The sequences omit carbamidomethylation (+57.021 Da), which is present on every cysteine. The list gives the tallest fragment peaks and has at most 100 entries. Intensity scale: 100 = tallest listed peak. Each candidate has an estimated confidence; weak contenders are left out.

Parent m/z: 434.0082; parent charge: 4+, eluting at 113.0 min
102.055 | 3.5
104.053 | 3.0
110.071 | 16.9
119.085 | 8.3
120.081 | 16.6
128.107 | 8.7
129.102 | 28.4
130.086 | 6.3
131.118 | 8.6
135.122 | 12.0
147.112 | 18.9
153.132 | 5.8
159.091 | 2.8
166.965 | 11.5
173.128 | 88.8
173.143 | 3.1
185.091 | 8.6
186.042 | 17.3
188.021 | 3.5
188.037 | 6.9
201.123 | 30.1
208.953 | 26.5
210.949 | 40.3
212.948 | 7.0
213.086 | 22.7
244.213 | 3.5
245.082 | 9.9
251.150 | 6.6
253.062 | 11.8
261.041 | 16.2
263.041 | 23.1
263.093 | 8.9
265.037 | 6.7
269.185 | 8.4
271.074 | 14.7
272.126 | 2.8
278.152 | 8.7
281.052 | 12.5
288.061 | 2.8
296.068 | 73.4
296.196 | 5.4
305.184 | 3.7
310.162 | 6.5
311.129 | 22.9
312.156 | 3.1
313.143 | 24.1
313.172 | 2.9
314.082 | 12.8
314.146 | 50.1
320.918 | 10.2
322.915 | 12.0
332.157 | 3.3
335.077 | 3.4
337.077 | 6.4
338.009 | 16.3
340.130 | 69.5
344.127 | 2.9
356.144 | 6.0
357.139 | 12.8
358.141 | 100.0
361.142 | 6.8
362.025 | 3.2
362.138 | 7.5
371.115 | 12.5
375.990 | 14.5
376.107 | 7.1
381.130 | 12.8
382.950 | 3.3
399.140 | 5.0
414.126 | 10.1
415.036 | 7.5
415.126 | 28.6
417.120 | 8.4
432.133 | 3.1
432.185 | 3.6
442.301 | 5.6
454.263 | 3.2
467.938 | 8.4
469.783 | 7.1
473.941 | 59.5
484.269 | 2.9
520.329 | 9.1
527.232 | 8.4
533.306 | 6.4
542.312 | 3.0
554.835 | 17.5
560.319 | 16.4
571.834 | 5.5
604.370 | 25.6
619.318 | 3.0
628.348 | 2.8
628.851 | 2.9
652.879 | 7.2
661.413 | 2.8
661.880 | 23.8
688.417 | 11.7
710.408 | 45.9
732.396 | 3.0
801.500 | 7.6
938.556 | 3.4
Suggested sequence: ISIPDVGLHLKGPKMK, probability 0.99
Mods: none
Mass error: -1.9 ppm
Source protein: Neuroblast differentiation-associated protein AHNAK (AHNAK, Q09666)
Protein's organism: Homo sapiens
What each peak is: 104.05 (imm(M)) | 110.07 (imm(H)) | 129.10 (y1-H2O) | 130.09 (y1-NH3) | 147.11 (y1) | 173.13 (a2) | 201.12 (b2) | 278.15 (y2) | 296.20 (b3-H2O) | 312.16 (int. PDV) | 469.78 (y8²⁺) | 473.94 (y13³⁺) | 554.84 (y10²⁺) | 560.32 (y5) | 604.37 (y11²⁺) | 619.32 (int. PDVGLH) | 652.88 (y12-H2O²⁺) | 661.88 (y12²⁺) | 688.42 (y6) | 710.41 (y13²⁺) | 801.50 (y7) | 938.56 (y8)

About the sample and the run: organism=Homo sapiens. Protein cleavage by trypsin. Ion dissociation was performed by HCD.